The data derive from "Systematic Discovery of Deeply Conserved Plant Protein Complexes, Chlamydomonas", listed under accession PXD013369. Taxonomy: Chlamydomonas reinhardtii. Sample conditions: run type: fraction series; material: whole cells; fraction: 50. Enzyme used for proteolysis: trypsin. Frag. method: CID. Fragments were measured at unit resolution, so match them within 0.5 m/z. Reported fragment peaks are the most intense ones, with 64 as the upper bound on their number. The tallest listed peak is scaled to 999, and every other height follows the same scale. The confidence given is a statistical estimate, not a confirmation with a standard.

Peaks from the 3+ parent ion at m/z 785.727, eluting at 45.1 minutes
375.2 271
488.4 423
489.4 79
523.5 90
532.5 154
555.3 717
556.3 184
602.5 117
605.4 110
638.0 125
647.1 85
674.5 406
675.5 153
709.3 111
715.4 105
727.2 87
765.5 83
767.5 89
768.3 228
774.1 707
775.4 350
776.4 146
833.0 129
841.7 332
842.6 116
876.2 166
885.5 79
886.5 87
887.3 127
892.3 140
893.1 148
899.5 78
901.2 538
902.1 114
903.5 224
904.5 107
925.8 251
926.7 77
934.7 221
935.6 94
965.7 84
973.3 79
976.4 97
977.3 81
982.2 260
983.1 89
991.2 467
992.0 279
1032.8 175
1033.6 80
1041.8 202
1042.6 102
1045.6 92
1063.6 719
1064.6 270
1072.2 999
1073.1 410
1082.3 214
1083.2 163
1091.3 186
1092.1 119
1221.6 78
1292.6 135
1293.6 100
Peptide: VLYTKPTDDSTAC[Carbamidomethyl]QTWLTVR
Match confidence: confident
PTMs: carbamidomethylation on C13 | Monoisotopic mass: 2354.1576 Da | Bonds covered: 12 of 19 | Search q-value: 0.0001 | Source protein: Flagellar associated protein (CHLRE_12g544450v5, A0A2K3D6N5) | Species: Chlamydomonas reinhardtii | Order not shown by the fragments: V1-L2, Y3-K5, P6-D9, S10-T11
Peak annotations: {"375.2": "y3", "488.4": "y4", "489.4": "y4 iso1", "532.5": "y8 2+", "602.5": "b11-H2O 2+", "605.4": "b5", "638.0": "b12-H2O 2+", "647.1": "b12 2+", "674.5": "y5", "675.5": "y5 iso1", "727.2": "b13 2+", "775.4": "y6", "776.4": "y6 iso1", "841.7": "b15 2+", "876.2": "y15 2+", "885.5": "y7-H2O", "886.5": "y7-NH3", "903.5": "y7", "904.5": "y7 iso1", "934.7": "b16 2+", "991.2": "b17 2+", "1033.6": "b9", "1041.8": "b18 2+", "1045.6": "y8-H2O", "1063.6": "y8", "1064.6": "y8 iso1", "1072.2": "y18 2+", "1091.3": "b19 2+", "1221.6": "b11", "1292.6": "b12", "1293.6": "b12 iso1"}